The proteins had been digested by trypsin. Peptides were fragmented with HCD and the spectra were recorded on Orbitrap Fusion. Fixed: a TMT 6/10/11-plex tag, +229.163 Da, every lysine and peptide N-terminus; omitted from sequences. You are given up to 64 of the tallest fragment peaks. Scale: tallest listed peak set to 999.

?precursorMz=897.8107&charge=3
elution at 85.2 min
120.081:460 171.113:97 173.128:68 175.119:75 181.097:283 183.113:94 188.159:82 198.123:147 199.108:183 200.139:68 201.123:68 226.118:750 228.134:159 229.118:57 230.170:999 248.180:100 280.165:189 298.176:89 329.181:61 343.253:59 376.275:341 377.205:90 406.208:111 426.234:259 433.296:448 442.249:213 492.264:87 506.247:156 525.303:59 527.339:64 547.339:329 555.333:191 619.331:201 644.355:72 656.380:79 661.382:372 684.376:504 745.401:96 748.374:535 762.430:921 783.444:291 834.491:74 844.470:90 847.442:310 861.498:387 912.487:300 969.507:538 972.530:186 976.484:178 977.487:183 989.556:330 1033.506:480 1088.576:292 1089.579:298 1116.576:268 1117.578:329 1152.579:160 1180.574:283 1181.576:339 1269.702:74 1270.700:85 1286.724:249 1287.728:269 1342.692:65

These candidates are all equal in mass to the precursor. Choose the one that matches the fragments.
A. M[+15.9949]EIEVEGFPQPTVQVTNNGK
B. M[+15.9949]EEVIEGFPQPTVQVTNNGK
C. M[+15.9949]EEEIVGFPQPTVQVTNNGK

(A)
Ion types: b and y; matched: 17 for A, 14 for B and 13 for C.

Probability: 0.99
Assigned peaks: y1 (376.28) | y2 (433.30) | y3 (547.34) | y4 (661.38) | y5 (762.43) | y6 (861.50) | y7 (989.56) | y10 (1286.72) | y16 2+ (972.53) | b1 (377.21) | b2 (506.25) | b3 (619.33) | b4 (748.37) | b5 (847.44) | b6 (976.48) | b7 (1033.51) | b8 (1180.57) | y4-NH3 (644.36) | y5-NH3 (745.40) | y6-NH3 (844.47) | y10-NH3 (1269.70) | b2-CH4SO (442.25) | b3-CH4SO (555.33) | b4-CH4SO (684.38) | b5-CH4SO (783.44) | b6-CH4SO (912.49) | b7-CH4SO (969.51) | b8-CH4SO (1116.58) | a8 (1152.58) | int. PT-CO (171.11) | int. TV-CO (173.13) | int. PT-H2O (181.10) | int. TV-H2O (183.11) | int. PQ-CO (198.12) | int. PT (199.11) | int. VQ-CO (200.14) | int. TV (201.12) | int. PQ (226.12) | int. VQ (228.13) | int. EV (229.12) | int. PTV-H2O (280.17) | int. PTV (298.18) | int. TVQ (329.18) | int. QPTV (426.23) | int. PTVQV (525.30) | immonium F (120.08) | cleaved tag (230.17) | b6 13C (977.49) | b8-CH4SO 13C (1117.58) | b8 13C (1181.58) | y10-NH3 13C (1270.70) | y10 13C (1287.73)